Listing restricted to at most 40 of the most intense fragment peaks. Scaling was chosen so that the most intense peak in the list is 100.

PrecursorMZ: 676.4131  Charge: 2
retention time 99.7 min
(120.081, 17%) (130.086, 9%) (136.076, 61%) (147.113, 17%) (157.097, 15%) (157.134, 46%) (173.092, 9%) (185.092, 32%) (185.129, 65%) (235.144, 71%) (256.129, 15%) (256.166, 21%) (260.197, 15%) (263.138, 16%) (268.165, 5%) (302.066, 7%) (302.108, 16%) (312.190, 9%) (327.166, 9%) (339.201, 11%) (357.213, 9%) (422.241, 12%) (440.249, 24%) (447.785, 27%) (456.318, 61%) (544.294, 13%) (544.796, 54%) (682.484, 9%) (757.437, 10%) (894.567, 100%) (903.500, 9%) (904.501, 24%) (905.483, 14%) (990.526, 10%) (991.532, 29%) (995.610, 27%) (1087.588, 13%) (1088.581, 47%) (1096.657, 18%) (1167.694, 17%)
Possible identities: {"ALATTPDLLPVLK": "99%"}
Molecular formula: C63H110N14O18
Monoisotopic mass: 1350.8123 Da
Mass error: -0.4 ppm
Share of listed intensity explained: 49%
Backbone bonds with an ion: 8 of 12
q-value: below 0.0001
Protein match: DhaL domain-containing protein (BSQ49_07610, A0A3S6QSD2)
Location: 168-180
Taxon: Liquorilactobacillus hordei
Measured neutral mass: 1350.812 Da
Peak assignments: 147.113: y1 +K | 260.197: y2 +L | 456.318: y4 +PV | 682.484: y6 +LL | 894.567: y8 +PD | 447.785: y8++ | 995.610: y9 +T | 1096.657: y10 +T | 1167.694: y11 +A | 185.129: b2 +AL | 256.166: b3 +A | 357.213: b4 +T | 130.086: y1-NH3 | 339.201: b4-H2O | 440.249: b5-H2O | 157.134: a2 | 173.092: internal AT

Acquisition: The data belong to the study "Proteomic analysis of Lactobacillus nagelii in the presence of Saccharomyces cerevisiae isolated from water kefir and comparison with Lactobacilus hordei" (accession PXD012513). Recorded for this sample: organism: Liquorilactobacillus hordei; strain: TMW 1.1822; material: whole culture cells; treatment: none (single culture); time: 10 hour; medium: water kefir medium. The protein sample was treated with trypsin for digestion. Instrument: Q Exactive HF (fragmentation by HCD).